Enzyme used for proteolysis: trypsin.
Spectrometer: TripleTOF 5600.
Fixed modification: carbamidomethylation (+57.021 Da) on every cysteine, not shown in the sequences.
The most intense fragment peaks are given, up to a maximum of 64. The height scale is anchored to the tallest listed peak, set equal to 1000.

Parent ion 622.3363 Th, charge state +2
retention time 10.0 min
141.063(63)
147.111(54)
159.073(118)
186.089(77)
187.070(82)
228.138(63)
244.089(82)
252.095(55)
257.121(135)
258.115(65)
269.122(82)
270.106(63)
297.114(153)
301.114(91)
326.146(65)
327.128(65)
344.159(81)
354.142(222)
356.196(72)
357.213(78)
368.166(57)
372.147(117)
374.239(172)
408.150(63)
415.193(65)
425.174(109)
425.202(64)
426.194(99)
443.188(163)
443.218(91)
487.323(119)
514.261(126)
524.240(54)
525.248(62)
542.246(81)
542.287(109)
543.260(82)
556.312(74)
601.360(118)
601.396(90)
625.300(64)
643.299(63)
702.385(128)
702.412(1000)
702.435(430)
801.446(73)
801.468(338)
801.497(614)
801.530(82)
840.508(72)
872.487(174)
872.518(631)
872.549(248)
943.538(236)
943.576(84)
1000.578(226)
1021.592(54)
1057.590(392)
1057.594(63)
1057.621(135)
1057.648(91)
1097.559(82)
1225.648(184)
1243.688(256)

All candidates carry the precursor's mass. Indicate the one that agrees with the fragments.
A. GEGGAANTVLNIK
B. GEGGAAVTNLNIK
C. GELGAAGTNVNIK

B fits best. Matched b and y ions stand at 14 for A, 18 for B and 5 for C.

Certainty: 99%
Marked peaks:
- y1 +K, 147.11
- y3 +NI, 374.24
- y4 +L, 487.32
- y5 +N, 601.36
- y6 +T, 702.41
- y7 +V, 801.50
- y8 +A, 872.52
- y9 +A, 943.54
- y10 +G, 1000.58
- y11 +G, 1057.59
- b2 +GE, 187.07
- b3 +G, 244.09
- b4 +G, 301.11
- b5 +A, 372.15
- b6 +A, 443.19
- b7 +V, 542.25
- b8 +T, 643.30
- b12, 1097.56
- y3-NH3, 357.21
- b5-H2O, 354.14
- b6-H2O, 425.17
- b7-H2O, 524.24
- b8-H2O, 625.30
- a2, 159.07
- a6, 415.19
- a7, 514.26
- internal GGAA, 257.12